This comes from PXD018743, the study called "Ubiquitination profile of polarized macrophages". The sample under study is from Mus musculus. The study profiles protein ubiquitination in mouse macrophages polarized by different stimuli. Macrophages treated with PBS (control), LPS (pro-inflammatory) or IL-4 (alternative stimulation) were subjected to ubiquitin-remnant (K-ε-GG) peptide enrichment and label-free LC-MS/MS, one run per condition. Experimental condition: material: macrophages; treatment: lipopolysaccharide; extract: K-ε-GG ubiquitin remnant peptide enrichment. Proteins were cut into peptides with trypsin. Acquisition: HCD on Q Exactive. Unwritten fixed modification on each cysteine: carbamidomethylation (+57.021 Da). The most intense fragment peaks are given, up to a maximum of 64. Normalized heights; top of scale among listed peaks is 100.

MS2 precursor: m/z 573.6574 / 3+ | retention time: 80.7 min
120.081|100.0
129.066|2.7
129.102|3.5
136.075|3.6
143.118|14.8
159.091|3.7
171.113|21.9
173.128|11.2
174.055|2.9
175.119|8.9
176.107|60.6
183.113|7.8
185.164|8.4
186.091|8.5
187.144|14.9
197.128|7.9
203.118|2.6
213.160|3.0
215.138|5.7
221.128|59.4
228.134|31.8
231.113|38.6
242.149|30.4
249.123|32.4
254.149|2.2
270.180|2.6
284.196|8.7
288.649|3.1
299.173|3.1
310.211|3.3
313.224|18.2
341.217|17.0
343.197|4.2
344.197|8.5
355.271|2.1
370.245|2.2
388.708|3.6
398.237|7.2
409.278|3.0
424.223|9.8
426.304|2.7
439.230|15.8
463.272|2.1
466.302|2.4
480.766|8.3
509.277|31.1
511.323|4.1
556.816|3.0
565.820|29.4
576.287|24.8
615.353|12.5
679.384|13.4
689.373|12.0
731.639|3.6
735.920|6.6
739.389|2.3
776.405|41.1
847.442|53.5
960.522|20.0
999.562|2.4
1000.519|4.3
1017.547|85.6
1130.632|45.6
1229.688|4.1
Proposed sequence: FTLGAVLGLASLHTYR 99%
Mods: none; Calculated mass: 1717.9515 Da; Backbone bonds with an ion: 12 of 15; Protein: Sphingosine kinase 2 (Sphk2, Q9JIA7); Protein positions: 323-338
Assigned peaks:
* 175.119 = y1
* 439.230 = y3
* 576.287 = y4
* 288.649 = y4^2+
* 689.373 = y5
* 776.405 = y6
* 388.708 = y6^2+
* 847.442 = y7
* 424.223 = y7^2+
* 960.522 = y8
* 480.766 = y8^2+
* 1017.547 = y9
* 509.277 = y9^2+
* 1130.632 = y10
* 565.820 = y10^2+
* 1229.688 = y11
* 615.353 = y11^2+
* 679.384 = y13^2+
* 735.920 = y14^2+
* 249.123 = b2
* 1000.519 = y9-NH3
* 556.816 = y10-H2O^2+
* 231.113 = b2-H2O
* 344.197 = b3-H2O
* 221.128 = a2
* 129.066 = int. GA
* 143.118 = int. LG-CO
* 171.113 = int. LG
* 185.164 = int. VL-CO
* 187.144 = int. TL-CO
* 197.128 = int. TL-H2O
* 213.160 = int. VL
* 215.138 = int. TL
* 228.134 = int. GAV
* 242.149 = int. LGA
* 270.180 = int. VLG
* 284.196 = int. AVL
* 341.217 = int. LGAV
* 343.197 = int. TLGA
* 120.081 = imm F
* 136.075 = imm Y